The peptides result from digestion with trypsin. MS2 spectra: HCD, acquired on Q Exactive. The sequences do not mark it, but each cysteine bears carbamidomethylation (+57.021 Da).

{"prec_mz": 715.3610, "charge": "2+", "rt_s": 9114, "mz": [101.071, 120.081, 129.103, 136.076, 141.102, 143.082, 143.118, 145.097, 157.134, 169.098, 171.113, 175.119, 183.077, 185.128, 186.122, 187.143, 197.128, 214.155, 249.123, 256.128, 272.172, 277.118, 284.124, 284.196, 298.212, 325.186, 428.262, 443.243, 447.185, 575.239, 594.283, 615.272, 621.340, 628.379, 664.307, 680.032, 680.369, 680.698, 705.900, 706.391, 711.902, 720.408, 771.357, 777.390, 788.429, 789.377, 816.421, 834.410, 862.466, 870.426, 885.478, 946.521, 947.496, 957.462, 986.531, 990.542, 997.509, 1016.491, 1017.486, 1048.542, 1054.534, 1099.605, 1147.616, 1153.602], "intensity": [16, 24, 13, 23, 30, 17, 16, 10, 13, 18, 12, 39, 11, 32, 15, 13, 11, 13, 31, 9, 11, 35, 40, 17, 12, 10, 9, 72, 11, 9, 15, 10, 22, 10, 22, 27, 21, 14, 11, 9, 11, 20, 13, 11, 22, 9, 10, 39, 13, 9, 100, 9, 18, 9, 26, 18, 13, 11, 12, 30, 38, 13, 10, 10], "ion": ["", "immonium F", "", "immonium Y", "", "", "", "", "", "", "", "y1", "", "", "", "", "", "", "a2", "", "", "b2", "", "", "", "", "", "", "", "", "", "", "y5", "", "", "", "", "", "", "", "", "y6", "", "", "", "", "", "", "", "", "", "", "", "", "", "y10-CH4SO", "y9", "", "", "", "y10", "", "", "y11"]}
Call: EFVGGGYVTVM[Oxidation]VR
Chance of being right: 99%
PTMs: oxidation on M11
Calculated monoisotopic mass: 1428.7071 Da
Error: +0.2 ppm
Explained intensity: 22%
Cleavages seen: 6 of 12
Measured neutral mass: 1428.707 Da
Residues whose order the peaks leave open: E1-F2, G5-Y7, T9-V12